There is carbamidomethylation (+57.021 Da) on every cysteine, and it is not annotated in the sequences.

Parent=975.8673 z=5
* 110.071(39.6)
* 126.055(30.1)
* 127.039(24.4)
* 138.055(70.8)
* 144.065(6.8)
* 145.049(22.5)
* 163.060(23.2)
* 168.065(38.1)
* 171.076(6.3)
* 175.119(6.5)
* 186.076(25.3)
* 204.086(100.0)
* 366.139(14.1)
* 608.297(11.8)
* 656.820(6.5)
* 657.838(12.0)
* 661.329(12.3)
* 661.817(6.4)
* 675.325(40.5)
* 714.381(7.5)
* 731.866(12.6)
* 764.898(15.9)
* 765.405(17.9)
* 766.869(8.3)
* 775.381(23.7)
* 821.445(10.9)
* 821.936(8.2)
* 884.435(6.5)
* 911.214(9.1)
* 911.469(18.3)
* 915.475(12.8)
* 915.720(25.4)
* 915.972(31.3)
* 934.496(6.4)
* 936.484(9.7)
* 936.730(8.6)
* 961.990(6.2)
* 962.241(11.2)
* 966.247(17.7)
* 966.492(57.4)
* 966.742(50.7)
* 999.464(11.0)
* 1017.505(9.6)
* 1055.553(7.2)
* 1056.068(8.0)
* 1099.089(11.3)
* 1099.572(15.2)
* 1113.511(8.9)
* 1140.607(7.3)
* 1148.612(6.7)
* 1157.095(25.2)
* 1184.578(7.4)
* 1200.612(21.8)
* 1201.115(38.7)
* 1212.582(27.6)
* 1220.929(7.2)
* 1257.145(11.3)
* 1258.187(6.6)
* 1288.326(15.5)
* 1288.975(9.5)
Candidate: IRDQELEDNVHISPN[Glycan:HexNAc2Hex5]GSIITIVGTRPSNHGAYR
Estimated probability: 90%
PTMs: an N-glycan of composition HexNAc2Hex5 on N15
Error: +3.3 ppm
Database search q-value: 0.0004
From protein: Basement membrane-specific heparan sulfate proteoglycan core protein (Hspg2, E9PZ16)
Protein positions: 3055-3087
Organism: Mus musculus
Residues the ladder does not order: I1-E7, P14-I18, G23-Y32
Peak labels:
* 110.071(39.6) "H immonium"
* 126.055(30.1) "?"
* 127.039(24.4) "?"
* 138.055(70.8) "HexNAc fragment oxonium"
* 144.065(6.8) "HexNAc fragment oxonium"
* 145.049(22.5) "?"
* 163.060(23.2) "?"
* 168.065(38.1) "HexNAc-2H2O oxonium"
* 171.076(6.3) "?"
* 175.119(6.5) "y1"
* 186.076(25.3) "HexNAc-H2O oxonium"
* 204.086(100.0) "HexNAc oxonium"
* 366.139(14.1) "HexHexNAc oxonium"
* 608.297(11.8) "y11++"
* 656.820(6.5) "?"
* 657.838(12.0) "y12++"
* 661.329(12.3) "?"
* 661.817(6.4) "?"
* 675.325(40.5) "b11++"
* 714.381(7.5) "y13++"
* 731.866(12.6) "b12++"
* 764.898(15.9) "y14++"
* 765.405(17.9) "y14++ isotope"
* 766.869(8.3) "b13-NH3++"
* 775.381(23.7) "b13++"
* 821.445(10.9) "y15++"
* 821.936(8.2) "?"
* 884.435(6.5) "b7"
* 911.214(9.1) "?"
* 911.469(18.3) "?"
* 915.475(12.8) "Y0++++"
* 915.720(25.4) "Y0++++ isotope"
* 915.972(31.3) "Y0++++ 2nd isotope"
* 934.496(6.4) "?"
* 936.484(9.7) "?"
* 936.730(8.6) "?"
* 961.990(6.2) "?"
* 962.241(11.2) "?"
* 966.247(17.7) "Y1++++"
* 966.492(57.4) "Y1++++ isotope"
* 966.742(50.7) "Y1++++ 2nd isotope"
* 999.464(11.0) "b8"
* 1017.505(9.6) "?"
* 1055.553(7.2) "y20++"
* 1056.068(8.0) "?"
* 1099.089(11.3) "y21++"
* 1099.572(15.2) "?"
* 1113.511(8.9) "b9"
* 1140.607(7.3) "?"
* 1148.612(6.7) "?"
* 1157.095(25.2) "?"
* 1184.578(7.4) "?"
* 1200.612(21.8) "?"
* 1201.115(38.7) "?"
* 1212.582(27.6) "b10"
* 1220.929(7.2) "?"
* 1257.145(11.3) "?"
* 1258.187(6.6) "?"
* 1288.326(15.5) "?"
* 1288.975(9.5) "?"

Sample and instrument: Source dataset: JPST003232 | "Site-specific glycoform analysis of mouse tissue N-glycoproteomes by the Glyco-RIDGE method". The sample is from Mus musculus. Sample conditions: material: stomach. Peptides were generated by digestion with trypsin. Mass spectrometer: LTQ Orbitrap Velos.